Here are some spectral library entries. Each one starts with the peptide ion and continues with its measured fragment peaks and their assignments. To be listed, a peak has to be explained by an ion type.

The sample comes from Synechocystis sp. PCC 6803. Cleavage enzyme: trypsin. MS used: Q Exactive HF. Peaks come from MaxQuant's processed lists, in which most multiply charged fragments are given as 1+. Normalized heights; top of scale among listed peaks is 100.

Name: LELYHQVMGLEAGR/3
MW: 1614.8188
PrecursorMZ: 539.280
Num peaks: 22
101.071 6 imm. Q
102.055 15 imm. E
104.053 22 imm. M
110.072 67 imm. H
136.076 17 imm. Y
175.119 22 y1
215.139 89 a2
232.140 8 y2
243.134 69 b2
266.124 19 internal HQ
301.129 21 internal YH
303.177 39 y3
414.213 38 y4-18
429.189 7 internal YHQ
432.220 43 y4
542.272 15 internal LYHQ
602.325 100 y6
733.365 63 y7
784.397 12 b6
832.434 58 y8
883.468 13 b7
960.491 48 y9
Assignment confidence: almost certain

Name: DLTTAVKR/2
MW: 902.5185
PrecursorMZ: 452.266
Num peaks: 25
173.092 1 internal TA
175.108 3 internal TT-28
175.119 18 y1
185.092 3 internal TT-18
187.144 1 internal LT-28
201.123 100 a2
203.102 3 internal TT
215.139 2 internal LT
229.118 26 b2
286.187 2 y2-17
287.687 3 y5^2+
303.213 4 y2
312.154 5 b3-18
329.205 3 y6-18^2+
330.165 5 b3
402.281 10 y3
413.202 3 b4-18
473.319 25 y4
484.240 1 b5-18
574.366 48 y5
657.404 2 y6-18
658.387 1 y6-17
675.414 82 y6
788.496 3 y7
903.525 13 p
Assignment confidence: almost certain

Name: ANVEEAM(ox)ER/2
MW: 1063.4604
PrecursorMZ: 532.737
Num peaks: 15
158.092 9 a2
169.061 25 b2-17
175.119 10 y1
186.087 100 b2
285.155 15 b3
358.157 7 internal VEE
387.197 10 y3-64
458.234 12 y4-64
522.234 21 y4
587.277 24 y5-64
651.277 56 y5
716.320 33 y6-64
780.317 48 y6
815.388 6 y7-64
879.385 16 y7
Assignment confidence: almost certain

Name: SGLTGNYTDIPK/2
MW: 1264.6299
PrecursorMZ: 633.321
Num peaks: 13
129.102 15 y1-18
145.061 8 b2
147.113 16 y1
226.155 14 y2-18
244.165 100 y2
258.144 21 b3
341.182 4 b4-18
357.249 10 y3
359.192 19 b4
573.325 11 y5
736.385 11 y6
907.450 55 y8
1008.497 62 y9
Assignment confidence: almost certain